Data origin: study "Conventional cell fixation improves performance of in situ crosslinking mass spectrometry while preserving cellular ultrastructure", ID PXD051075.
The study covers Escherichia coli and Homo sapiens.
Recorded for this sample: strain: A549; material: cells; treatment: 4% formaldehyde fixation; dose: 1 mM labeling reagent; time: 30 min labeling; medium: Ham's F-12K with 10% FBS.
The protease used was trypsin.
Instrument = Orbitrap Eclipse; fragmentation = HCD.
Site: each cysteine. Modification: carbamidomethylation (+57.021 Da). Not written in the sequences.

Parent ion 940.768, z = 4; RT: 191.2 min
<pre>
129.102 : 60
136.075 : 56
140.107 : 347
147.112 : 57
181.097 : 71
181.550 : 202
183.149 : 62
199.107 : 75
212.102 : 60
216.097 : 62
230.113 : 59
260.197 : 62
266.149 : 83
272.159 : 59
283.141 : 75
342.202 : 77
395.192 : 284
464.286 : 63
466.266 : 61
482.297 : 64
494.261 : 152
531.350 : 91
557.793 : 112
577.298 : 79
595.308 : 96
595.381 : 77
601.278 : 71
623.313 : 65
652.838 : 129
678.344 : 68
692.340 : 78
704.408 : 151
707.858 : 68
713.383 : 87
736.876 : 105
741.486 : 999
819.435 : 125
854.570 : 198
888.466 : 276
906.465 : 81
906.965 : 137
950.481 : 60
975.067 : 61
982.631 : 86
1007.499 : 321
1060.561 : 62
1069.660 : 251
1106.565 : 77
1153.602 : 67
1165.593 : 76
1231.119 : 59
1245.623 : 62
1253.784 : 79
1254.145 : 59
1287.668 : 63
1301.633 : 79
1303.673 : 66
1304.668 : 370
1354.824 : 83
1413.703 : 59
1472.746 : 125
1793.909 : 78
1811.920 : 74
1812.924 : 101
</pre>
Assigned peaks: 147.112: y(1), 260.197: y(2), 531.350: y(4), 741.486: y(6), 854.570: y(7), 982.631: y(8), 1069.660: y(9), 1253.784: y(10), 1354.824: y(11), 975.067: y(17)++, 1811.920: b(15), 906.465: b(15)++, 1254.145: b(22)++, 129.102: y(1)-H2O, 1793.909: b(15)-H2O, 1245.623: b(22)-NH3++, 199.107: a(2), 266.149: internal-PPA, 395.192: internal-PPAE, 482.297: internal-PLSK[Propionyl], 494.261: internal-PPAEV, 595.308: internal-PPAEVT, 595.381: internal-PLSK[Propionyl]I, 906.965: b(15)++ M+1, 1812.924: b(15) M+1
Best match: EPLPPIQQHIWNMLNPPAEVTTK[Propionyl]SQIPLSK[Propionyl]IK [0.40]
Neutral mass: 3759.043 Da